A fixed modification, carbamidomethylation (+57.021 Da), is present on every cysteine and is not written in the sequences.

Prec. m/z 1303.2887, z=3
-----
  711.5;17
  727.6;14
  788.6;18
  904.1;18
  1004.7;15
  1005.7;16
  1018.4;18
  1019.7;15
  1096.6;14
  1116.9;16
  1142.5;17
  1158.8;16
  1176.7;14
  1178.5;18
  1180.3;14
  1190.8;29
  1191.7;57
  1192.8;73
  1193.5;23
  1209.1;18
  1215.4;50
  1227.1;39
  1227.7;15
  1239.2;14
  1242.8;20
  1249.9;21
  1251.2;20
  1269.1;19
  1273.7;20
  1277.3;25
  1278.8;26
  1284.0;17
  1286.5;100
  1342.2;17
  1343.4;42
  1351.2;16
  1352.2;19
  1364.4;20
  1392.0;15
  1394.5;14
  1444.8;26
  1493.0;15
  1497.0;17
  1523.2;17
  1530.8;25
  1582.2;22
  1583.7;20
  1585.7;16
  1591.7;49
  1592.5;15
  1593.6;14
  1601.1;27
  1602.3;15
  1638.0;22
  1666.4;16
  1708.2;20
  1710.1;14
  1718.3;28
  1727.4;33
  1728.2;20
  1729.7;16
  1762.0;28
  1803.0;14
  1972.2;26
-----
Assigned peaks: nothing assigned
Sequence: no confident match
Measured neutral mass: 3906.844 Da

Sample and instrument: The sample was obtained from Selaginella moellendorffii. The sample: run type: fraction series; material: green tissue; extract: native protein extract, size exclusion chromatography; fraction: SEC fraction 30. Enzyme used for proteolysis: trypsin. The spectra were recorded on Orbitrap Fusion Lumos. Fragments were measured at unit resolution, so match them within 0.5 m/z.